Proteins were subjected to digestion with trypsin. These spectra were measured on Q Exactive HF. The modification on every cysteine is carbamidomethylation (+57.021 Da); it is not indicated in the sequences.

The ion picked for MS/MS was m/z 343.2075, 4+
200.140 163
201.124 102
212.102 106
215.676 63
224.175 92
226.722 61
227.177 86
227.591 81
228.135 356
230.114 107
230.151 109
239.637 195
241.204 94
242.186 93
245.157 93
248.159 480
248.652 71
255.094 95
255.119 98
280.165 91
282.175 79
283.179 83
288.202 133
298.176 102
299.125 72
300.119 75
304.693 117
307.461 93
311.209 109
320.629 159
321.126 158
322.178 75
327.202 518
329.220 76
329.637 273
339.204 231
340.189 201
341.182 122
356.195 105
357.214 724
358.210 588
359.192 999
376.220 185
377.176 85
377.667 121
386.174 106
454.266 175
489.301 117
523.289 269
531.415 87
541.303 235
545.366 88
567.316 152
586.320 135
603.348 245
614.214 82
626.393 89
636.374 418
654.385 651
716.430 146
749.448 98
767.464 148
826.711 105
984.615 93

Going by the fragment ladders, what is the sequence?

For precursor m/z 343.2075 and charge 4+: neutral mass 1368.801 Da.

In the y series, reading runs from the C-terminus and begins at water plus a proton (19.018):
y2 248.159: +229.141 = a gap (could be K + T, in either order)
y3 376.220: +128.061 = Q
y4 489.301: +113.081 = L/I
y5 603.348: +114.047 = N
y6 716.430: +113.082 = L/I
Subtracting the last y ion from MH+: 653.38 = a gap, left open

Reading from the N-terminal end, the b series starts at a proton (1.007):
b2 242.186: +241.179 = a gap (could be K + L/I, in either order)
b3 357.214: +115.028 = D
b4 454.266: +97.052 = P
b5 541.303: +87.037 = S
b6 654.385: +113.082 = L/I
b7 767.464: +113.079 = L/I

These steps get as far as [241.179 Da]DPSLLNLQ[229.141 Da], leaving the gaps open. Read L as L or I.

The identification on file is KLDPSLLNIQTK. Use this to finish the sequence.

241.179 = KL (calculated 241.179)
229.141 = TK (calculated 229.143)
Its calculated mass is 1368.798 Da, and the precursor gives 1368.801.

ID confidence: confident, 99%
Peak identities:
ion	m/z
y3-NH3	359.192
b3	357.214
b6	654.385
y3-H2O	358.210
y2	248.159
b6-H2O	636.374
internal LN	228.135
b5-H2O	523.289
y5	603.348
b5	541.303
b3-H2O	339.204
b3-NH3	340.189
y3	376.220
b4	454.266
internal LN-CO	200.140
b7	767.464
y6	716.430
y5-NH3	586.320
y4	489.301
y2-H2O	230.151
internal QT	230.114
internal QT-H2O	212.102
internal NIQ	356.195
internal PSL	298.176
internal SL	201.124
b7-H2O	749.448
b2	242.186
y4^2+	245.157
b2-H2O	224.175
internal PSL-H2O	280.165
internal LL	227.177
a3	329.220
internal DPS	300.119